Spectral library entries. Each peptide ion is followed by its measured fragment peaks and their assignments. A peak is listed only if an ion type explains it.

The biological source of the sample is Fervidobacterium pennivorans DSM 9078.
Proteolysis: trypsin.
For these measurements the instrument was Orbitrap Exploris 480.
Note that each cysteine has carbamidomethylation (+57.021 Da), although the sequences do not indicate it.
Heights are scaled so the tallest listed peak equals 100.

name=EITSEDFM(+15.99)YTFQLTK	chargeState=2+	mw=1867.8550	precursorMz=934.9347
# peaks
120.080 40 = immonium F
129.102 27 = y1-18
147.112 17 = y1
215.139 100 = a2
225.122 13 = b2-18
243.133 30 = b2
248.162 35 = y2
326.169 23 = b3-18
332.108 12 = SED internal
344.178 10 = b3
361.242 18 = y3
377.182 20 = TFQ internal
433.156 21 = TSED internal
472.273 9 = y4-17
489.301 18 = y4
636.361 22 = y5
737.415 35 = y6
900.479 30 = y7
983.511 12 = y8-64
1047.516 13 = y8
ID confidence: very strong, 99%

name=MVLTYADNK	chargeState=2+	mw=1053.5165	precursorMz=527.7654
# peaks
129.102 36 = y1-18
130.086 5 = y1-17
136.075 17 = immonium Y
147.113 8 = y1
187.072 2 = AD internal
187.144 5 = LT-28 internal
197.128 5 = LT-18 internal
203.121 100 = a2
215.139 10 = LT internal
231.116 36 = b2
237.124 5 = TY-28 internal
243.146 3 = y2-18
244.129 6 = y2-17
261.156 21 = y2
265.118 5 = TY internal
350.135 4 = YAD internal
359.157 5 = y3-17
376.185 10 = y3
447.221 15 = y4
451.183 4 = TYAD internal
464.177 3 = YADN internal
593.261 2 = y5-17
610.283 18 = y5
711.331 24 = y6
806.407 5 = y7-18
824.414 32 = y7
923.487 6 = y8
ID confidence: very strong, 99%

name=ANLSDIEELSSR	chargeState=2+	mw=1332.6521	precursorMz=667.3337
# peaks
158.092 8 = a2
169.061 20 = b2-17
173.129 4 = LS-28 internal
175.119 7 = y1
183.113 2 = LS-18 internal
186.087 100 = b2
200.139 7 = NL-28 internal
201.123 7 = LS internal
228.134 4 = NL internal
243.135 2 = IE internal
245.125 2 = y2-17
262.151 5 = y2
271.177 3 = a3
282.144 3 = b3-17
298.139 5 = LSD-18 internal
299.171 13 = b3
316.150 8 = LSD internal
332.156 2 = y3-17
349.183 13 = y3
368.194 2 = b4-18
369.176 6 = b4-17
372.177 2 = IEE internal
386.206 2 = b4
462.267 13 = y4
483.220 2 = b5-18
484.204 4 = b5-17
487.203 1 = DIEE internal
501.229 3 = b5
573.295 1 = y5-18
591.310 19 = y5
702.344 4 = y6-18
720.351 47 = y6
833.435 37 = y7
930.460 2 = y8-18
948.462 50 = y8
1017.484 6 = y9-18
1035.494 93 = y9
1148.578 26 = y10
ID confidence: very strong, 99%

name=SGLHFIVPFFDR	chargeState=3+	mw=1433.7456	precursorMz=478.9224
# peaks
120.081 100 = immonium F
175.119 41 = y1
341.170 22 = y5(2+)
395.203 18 = b4
437.213 33 = y3
514.275 17 = a5
542.271 41 = b5
584.284 43 = y4
627.361 10 = a6
655.356 36 = b6
681.335 84 = y5
754.421 10 = b7
ID confidence: very strong, 99%